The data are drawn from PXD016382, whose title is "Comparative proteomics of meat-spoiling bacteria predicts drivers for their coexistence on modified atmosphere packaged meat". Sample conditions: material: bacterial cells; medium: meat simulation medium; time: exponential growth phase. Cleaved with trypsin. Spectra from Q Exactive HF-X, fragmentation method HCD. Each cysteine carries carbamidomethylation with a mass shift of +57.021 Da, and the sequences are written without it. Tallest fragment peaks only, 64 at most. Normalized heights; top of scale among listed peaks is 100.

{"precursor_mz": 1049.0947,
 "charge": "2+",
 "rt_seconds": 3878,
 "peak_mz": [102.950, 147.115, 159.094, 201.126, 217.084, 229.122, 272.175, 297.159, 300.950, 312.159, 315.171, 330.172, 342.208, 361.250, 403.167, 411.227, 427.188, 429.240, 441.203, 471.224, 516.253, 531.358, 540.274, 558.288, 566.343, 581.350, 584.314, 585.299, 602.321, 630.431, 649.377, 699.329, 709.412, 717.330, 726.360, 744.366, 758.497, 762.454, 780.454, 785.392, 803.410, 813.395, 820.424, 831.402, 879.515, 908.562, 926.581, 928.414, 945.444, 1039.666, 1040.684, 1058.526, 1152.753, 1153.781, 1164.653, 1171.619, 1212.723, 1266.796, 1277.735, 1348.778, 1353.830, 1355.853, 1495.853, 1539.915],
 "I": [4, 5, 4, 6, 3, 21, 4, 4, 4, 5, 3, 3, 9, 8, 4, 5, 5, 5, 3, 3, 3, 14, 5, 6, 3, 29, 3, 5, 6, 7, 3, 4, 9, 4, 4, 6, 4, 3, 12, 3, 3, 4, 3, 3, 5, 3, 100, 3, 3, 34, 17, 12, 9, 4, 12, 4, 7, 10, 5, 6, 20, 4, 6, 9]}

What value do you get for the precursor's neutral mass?
2096.175 Da, i.e. (m/z − 1.00728) × 2.

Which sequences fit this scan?
VELSEWSNLLPAQVGLTLK (firm)

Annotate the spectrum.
{"y1+": 147.115, "imm. W": 159.094, "a2+": 201.126, "internal SE": 217.084, "b2+": 229.122, "internal PAQ": 297.159, "internal ELS-H2O": 312.159, "internal SNL": 315.171, "internal ELS": 330.172, "b3+": 342.208, "y3+": 361.250, "internal SEW": 403.167, "b4-H2O+": 411.227, "b4+": 429.240, "internal LSEW": 516.253, "y5+": 531.358, "b5-H2O+": 540.274, "b5+": 558.288, "y6+": 630.431, "b6-H2O+": 726.360, "b6+": 744.366, "a7+": 803.410, "b7-H2O+": 813.395, "b7+": 831.402, "y9-H2O+": 908.562, "y9+": 926.581, "b8-NH3+": 928.414, "b8+": 945.444, "y10+": 1039.666, "b9+": 1058.526, "y11+": 1152.753, "b10+": 1171.619, "y12+": 1266.796, "y13+": 1353.830, "y14+": 1539.915}

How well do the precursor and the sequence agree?
Theoretical m/z 1049.0832; mass error +11.0 ppm.

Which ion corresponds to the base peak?
The ion y9+ gives the peak at m/z 926.581; it corresponds to the last 9 residues (PAQVGLTLK), charge 1+.

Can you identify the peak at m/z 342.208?
m/z 342.208 is labelled b3+, which refers to the first 3 residues (VEL), charge 1+.